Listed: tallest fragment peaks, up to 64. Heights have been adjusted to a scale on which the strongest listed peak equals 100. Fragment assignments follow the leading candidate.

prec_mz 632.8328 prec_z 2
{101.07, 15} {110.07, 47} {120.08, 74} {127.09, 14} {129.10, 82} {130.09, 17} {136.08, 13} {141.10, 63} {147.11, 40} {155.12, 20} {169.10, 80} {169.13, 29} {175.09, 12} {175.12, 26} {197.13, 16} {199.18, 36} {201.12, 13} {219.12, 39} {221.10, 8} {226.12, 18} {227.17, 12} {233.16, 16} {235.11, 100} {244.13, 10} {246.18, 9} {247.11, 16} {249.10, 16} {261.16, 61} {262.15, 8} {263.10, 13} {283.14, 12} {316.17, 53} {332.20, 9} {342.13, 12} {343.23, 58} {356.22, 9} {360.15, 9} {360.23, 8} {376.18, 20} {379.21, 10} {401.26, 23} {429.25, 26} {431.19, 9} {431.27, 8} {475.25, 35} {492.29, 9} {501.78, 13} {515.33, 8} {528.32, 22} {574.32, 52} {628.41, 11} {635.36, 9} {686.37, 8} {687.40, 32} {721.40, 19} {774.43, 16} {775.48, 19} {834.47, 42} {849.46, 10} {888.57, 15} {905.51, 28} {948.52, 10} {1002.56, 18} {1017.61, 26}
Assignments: {"120.08": "F immonium", "129.10": "y1-H2O", "130.09": "y1-NH3", "147.11": "y1", "235.11": "a2", "244.13": "y2-NH3", "261.16": "y2", "263.10": "b2", "316.17": "internal FPA", "332.20": "internal AFI", "360.15": "b3", "360.23": "internal FIV", "376.18": "y3", "429.25": "internal PAFI", "431.19": "b4", "431.27": "internal AFIV", "475.25": "y4", "501.78": "y9++", "528.32": "internal PAFIV", "574.32": "y5", "687.40": "y6", "834.47": "y7", "905.51": "y8", "1002.56": "y9"}
Match: DFPAFIVVDNK
Match confidence: confident, 99%
PTMs: none
Precursor mass error: +0.9 ppm
Intensity explained: 49%
Order taken from the database: D1-F2

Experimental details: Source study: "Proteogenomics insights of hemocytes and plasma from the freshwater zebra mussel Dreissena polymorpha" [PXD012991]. The biological material was derived from Dreissena polymorpha. Protease: trypsin. Note that the instrument was Q Exactive.